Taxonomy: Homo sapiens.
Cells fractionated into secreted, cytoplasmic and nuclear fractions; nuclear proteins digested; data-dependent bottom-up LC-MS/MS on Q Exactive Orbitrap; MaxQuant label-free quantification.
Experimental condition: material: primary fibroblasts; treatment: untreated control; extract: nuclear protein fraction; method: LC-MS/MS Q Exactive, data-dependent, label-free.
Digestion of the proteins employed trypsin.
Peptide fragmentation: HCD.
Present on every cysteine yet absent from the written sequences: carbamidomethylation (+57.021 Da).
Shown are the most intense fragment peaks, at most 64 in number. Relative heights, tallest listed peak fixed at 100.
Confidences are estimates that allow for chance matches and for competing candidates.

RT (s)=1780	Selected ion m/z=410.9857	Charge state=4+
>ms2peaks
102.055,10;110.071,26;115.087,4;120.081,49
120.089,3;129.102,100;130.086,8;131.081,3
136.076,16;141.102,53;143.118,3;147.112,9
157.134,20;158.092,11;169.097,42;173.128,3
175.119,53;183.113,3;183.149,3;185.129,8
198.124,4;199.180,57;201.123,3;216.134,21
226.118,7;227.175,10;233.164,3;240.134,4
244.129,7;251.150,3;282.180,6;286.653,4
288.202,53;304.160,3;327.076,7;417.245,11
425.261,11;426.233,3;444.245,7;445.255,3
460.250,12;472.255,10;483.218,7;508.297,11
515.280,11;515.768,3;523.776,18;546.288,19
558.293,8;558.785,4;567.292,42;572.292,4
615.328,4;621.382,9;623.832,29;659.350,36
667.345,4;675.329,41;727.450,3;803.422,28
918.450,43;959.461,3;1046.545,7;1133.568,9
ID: ILPALSKDKEEEIR [0.99]
Molecular formula: C72H125N19O24; Explained intensity: 66%; Source protein: Sodium/hydrogen exchanger 1 (SLC9A1, P19634); Protein positions: 619-632; Taxon: Homo sapiens; Neutral mass: 1639.914 Da; Residues whose order the peaks leave open: none
Fragment matches:
102.055 → imm E
141.102 → int(PA-CO)
157.134 → int(AL-CO)
158.092 → y1-NH3
169.097 → int(PA)
173.128 → int(LS-CO)
175.119 → y1
183.113 → int(LS-H2O)
185.129 → int(AL)
198.124 → int(SK-H2O)
199.180 → a2
201.123 → int(LS)
216.134 → int(SK)
227.175 → b2
244.129 → int(KD)
282.180 → int(LPA)
288.202 → y2
417.245 → y3
444.245 → int(LSKD)
472.255 → y12^3
523.776 → y8^2
546.288 → y4
558.293 → y9-H2O^2
567.292 → y9^2
623.832 → y10^2
659.350 → y11^2
675.329 → y5
803.422 → y6
918.450 → y7
1046.545 → y8
1133.568 → y9